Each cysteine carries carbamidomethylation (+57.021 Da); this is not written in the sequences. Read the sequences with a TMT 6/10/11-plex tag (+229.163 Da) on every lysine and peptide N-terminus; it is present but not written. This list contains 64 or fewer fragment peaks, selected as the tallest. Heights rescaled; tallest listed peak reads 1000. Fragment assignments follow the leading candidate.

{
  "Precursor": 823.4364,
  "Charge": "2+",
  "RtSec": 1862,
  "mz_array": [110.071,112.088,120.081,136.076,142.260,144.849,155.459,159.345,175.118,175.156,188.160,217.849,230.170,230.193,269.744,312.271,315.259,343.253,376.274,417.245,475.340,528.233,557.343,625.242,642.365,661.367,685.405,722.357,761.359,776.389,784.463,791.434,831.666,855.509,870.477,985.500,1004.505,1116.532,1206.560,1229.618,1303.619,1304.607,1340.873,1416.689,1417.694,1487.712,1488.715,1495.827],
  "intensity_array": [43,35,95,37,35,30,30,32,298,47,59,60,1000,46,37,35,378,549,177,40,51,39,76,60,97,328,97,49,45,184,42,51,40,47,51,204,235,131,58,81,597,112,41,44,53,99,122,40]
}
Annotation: y1 +R at 175.118, y3 +IE at 417.245, y5 +ML at 661.367, y6 +D at 776.389, y8 +LD at 1004.505, y10 +SD at 1206.560, y11 +P at 1303.619, b1 +L at 343.253, b4 +PSD at 642.365, b6 +LD at 870.477, b7 +D at 985.500, b8 +M at 1116.532, b9 +L at 1229.618, a1 at 315.259, imm. R-17 at 112.088, whole tag at 230.170
Leading candidate: LPSDLDDMLIER (99%)
Mods: only the fixed ones
Chemical formula: C68[13C]4H121N16[15N]O24S
Mass error: -0.8 ppm
Matched intensity: 70%
Bonds covered: 8 of 11

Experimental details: Derived from Gallus gallus. Experimental condition: strain: specific-pathogen-free chicken; material: bursa of Fabricius; fraction: 5. Digested with trypsin. Fragmentation by HCD; spectra measured on Q Exactive Plus.